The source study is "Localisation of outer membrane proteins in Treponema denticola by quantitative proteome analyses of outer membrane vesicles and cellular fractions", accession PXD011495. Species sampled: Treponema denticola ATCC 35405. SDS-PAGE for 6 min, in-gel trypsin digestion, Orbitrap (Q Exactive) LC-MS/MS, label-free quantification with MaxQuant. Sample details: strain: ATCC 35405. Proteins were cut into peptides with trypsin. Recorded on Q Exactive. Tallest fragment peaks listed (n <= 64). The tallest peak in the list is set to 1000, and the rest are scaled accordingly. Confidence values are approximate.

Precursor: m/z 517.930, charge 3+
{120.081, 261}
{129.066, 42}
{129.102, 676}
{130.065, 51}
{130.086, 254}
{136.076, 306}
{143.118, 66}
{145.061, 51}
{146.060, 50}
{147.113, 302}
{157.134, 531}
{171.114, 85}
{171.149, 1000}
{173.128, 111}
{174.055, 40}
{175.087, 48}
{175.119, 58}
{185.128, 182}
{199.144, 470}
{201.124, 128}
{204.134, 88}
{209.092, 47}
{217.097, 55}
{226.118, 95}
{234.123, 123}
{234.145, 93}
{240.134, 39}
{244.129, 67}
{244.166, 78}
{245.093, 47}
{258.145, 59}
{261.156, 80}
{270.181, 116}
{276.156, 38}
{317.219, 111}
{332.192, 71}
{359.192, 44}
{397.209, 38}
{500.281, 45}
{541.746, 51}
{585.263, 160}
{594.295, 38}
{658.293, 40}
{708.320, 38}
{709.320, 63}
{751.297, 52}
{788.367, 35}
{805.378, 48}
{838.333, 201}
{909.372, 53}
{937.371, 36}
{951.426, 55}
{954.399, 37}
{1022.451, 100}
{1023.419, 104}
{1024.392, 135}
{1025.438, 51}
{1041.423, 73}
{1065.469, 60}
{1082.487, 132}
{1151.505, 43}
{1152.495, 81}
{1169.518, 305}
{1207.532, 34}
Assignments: 129.102 y1-18 | 130.086 y1-17 | 136.076 immonium Y | 143.118 internal VA-28 | 145.061 internal SG | 147.113 y1 | 157.134 internal AL-28 | 171.114 internal VA | 171.149 a2 | 173.128 internal LS-28 | 185.128 internal AL | 199.144 b2 | 201.124 internal LS | 240.134 internal LSG-18 | 244.129 y2-17 | 258.145 internal LSG | 261.156 y2 | 270.181 b3 | 332.192 y3 | 541.746 y10^2+ | 585.263 y11^2+ | 805.378 y7 | 951.426 y8-17 | 1065.469 y10-17 | 1082.487 y10 | 1151.505 y11-18 | 1152.495 y11-17 | 1169.518 y11
First choice: VVALSGGYSRDDANK, 99%
Matched intensity: 68% | Bond coverage: 8 of 14 | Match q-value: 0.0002 | Source protein: Fructose-bisphosphate aldolase class 1 (fda, Q73QV3) | Position in protein: 235-249 | Organism: Treponema denticola